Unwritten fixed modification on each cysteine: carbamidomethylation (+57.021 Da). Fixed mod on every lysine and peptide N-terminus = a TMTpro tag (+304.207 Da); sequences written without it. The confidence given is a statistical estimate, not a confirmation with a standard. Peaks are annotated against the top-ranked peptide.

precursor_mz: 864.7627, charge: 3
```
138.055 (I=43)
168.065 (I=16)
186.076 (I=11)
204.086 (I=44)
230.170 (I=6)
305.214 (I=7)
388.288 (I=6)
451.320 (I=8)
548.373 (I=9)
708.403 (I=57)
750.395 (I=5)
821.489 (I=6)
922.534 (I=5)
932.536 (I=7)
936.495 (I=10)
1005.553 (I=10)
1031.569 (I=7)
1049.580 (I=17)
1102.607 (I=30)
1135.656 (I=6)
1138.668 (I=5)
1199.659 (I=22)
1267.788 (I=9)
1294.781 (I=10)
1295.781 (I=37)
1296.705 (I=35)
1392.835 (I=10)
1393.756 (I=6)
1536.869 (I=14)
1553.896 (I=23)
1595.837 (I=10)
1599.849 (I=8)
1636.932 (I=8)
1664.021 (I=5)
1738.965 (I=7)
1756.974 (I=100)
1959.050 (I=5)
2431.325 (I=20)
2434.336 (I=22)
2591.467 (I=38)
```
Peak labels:
mz,ion
451.320,y1
708.403,y3
821.489,y4
922.534,y5
1135.656,y7
138.055,ox HexNAc fragment
168.065,ox HexNAc-2H2O
186.076,ox HexNAc-H2O
204.086,ox HexNAc
1553.896,Y0
1756.974,Y1
305.214,tag ion
Hits:
  GGNVTLPCK plus an N-glycan near 1038 Da; its composition is open 0.90
Observed mass: 2591.266 Da

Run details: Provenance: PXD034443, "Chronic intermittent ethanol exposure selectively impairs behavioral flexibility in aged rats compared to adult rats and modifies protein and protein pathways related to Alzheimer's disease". Source species: Rattus norvegicus. Sample conditions: material: hippocampus; time: aged (70 weeks old at start); tmt mix: ethanol gavage and water gavage rats; fraction: 4. The enzyme used for digestion was trypsin. Source instrument: Q Exactive HF.